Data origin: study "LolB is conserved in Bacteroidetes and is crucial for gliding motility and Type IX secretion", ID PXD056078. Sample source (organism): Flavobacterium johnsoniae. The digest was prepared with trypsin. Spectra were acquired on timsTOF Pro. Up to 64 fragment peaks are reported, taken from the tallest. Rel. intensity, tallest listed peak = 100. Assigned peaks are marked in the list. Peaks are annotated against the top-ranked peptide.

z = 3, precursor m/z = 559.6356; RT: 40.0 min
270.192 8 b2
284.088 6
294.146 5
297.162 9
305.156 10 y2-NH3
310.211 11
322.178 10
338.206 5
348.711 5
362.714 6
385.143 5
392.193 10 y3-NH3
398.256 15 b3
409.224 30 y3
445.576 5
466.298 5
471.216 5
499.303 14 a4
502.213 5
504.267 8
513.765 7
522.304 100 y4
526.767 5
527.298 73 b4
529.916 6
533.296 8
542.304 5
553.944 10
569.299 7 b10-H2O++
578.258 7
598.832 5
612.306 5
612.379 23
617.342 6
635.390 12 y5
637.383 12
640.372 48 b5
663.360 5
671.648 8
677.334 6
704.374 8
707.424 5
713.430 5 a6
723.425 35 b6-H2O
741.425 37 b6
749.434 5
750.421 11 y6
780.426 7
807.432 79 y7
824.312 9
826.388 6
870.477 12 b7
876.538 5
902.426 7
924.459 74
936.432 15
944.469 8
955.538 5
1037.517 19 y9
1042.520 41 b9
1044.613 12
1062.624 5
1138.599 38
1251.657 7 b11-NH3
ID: RIQEITEGDILSFR
Certainty: 0.99
Mods: none | Formula: C73H121N21O24 | Calculated mass: 1675.8893 Da | Explained intensity: 58% | Backbone bonds with an ion: 10 of 13 | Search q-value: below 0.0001 | Observed mass: 1675.885 Da | Stretches of unproven order: R1-I2, S12-R14